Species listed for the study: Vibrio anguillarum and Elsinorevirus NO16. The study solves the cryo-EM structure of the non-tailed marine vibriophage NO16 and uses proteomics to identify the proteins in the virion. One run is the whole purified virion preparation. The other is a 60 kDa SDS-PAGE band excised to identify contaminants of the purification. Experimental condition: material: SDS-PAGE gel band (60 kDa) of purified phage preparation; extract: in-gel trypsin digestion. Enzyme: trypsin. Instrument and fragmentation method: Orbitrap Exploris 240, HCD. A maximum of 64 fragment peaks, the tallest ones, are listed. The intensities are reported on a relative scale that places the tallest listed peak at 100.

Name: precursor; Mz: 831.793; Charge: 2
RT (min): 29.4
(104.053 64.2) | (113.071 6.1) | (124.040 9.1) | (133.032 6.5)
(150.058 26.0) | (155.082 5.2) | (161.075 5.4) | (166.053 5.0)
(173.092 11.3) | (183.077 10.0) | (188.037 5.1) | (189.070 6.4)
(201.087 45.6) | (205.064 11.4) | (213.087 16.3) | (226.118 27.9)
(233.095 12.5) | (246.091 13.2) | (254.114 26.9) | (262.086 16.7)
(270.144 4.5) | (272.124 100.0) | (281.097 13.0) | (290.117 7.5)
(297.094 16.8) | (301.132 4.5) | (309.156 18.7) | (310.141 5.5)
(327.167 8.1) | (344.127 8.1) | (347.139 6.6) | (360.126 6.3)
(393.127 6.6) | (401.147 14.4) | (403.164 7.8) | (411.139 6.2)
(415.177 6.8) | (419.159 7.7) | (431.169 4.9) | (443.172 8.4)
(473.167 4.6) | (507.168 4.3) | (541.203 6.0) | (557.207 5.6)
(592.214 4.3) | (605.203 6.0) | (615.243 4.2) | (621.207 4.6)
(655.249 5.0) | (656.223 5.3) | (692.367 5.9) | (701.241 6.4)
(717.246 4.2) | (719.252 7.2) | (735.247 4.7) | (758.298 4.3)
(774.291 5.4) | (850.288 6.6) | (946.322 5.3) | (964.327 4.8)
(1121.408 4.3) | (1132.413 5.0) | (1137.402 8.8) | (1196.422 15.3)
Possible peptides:
#1 EAAMPDM[Oxidation]GGMGGMGGM[Oxidation]M (confidence 0.30)
#2 EAAMPDMGGM[Oxidation]GGMGGM[Oxidation]M (confidence 0.25)
#3 EAAM[Oxidation]PDMGGMGGMGGM[Oxidation]M (confidence 0.15)
#4 EAAMPDMGGM[Oxidation]GGMGGMM[Oxidation] (confidence 0.10)
Localization is not certain.
Observed mass: 1661.571 Da
Peaks accounted for under the best match: 150.058 is y1+; 297.094 is y2+; 411.139 is y4+; 656.223 is y7+; 201.087 is b2+; 272.124 is b3+; 403.164 is b4+; 615.243 is b6+; 1121.408 is b12+; 233.095 is y2-CH4SO+; 290.117 is y3-CH4SO+; 347.139 is y4-CH4SO+; 393.127 is y4-H2O+; 1196.422 is y13-CH4SO+; 183.077 is b2-H2O+; 254.114 is b3-H2O+; 173.092 is a2+; 161.075 is int GM-CO; 189.070 is int GM; 205.064 is int M[Oxidation]G; 213.087 is int PD; 246.091 is int GGM; 262.086 is int M[Oxidation]GG; 344.127 is int MPD; 605.203 is int PDM[Oxidation]GGM; 104.053 is Imm-M